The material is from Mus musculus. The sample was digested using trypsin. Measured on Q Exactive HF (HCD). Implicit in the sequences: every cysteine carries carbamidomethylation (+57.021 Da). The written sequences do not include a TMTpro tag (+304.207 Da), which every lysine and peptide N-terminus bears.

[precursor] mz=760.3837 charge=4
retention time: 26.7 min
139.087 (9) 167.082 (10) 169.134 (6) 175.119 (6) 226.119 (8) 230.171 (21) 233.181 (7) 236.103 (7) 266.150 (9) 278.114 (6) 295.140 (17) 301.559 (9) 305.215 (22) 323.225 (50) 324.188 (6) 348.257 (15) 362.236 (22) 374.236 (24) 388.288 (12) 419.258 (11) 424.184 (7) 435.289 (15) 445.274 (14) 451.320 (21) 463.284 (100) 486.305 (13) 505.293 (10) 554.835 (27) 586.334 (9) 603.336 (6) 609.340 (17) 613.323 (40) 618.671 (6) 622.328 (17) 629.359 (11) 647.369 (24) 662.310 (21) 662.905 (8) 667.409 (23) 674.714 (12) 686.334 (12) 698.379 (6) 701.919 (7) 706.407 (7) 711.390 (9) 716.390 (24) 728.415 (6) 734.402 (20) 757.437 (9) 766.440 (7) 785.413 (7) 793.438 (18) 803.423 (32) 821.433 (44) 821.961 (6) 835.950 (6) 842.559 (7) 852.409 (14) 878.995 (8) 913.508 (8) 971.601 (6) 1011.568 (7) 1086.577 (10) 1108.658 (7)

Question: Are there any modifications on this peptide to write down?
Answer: Yes, phosphorylation on S9 and phosphorylation on S13.

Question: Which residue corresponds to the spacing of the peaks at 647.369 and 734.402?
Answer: Subtraction gives 87.033, which matches the residue mass of serine (S) (87.032).

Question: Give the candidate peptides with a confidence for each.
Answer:
1. GTPSSSPVS[+79.9663]PQES[+79.9663]PKHESK, probability 95%

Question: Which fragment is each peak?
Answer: 305.22: intact tag, 362.24: b1, 435.29: a2, 445.27: y6(3+), 451.32: y1, 463.28: b2, 629.36: b4-H2O, 647.37: b4, 667.41: y6(2+), 701.92: y7-H3PO4(2+), 706.41: a5, 716.39: b5-H2O, 734.40: b5, 766.44: y8-H3PO4(2+), 793.44: a6, 803.42: b6-H2O, 821.43: b6, 879.00: y10-H3PO4(2+), 1086.58: b9-H3PO4

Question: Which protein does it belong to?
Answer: Sorbin and SH3 domain-containing protein 1 (Sorbs1, Q62417), residues 50 to 68.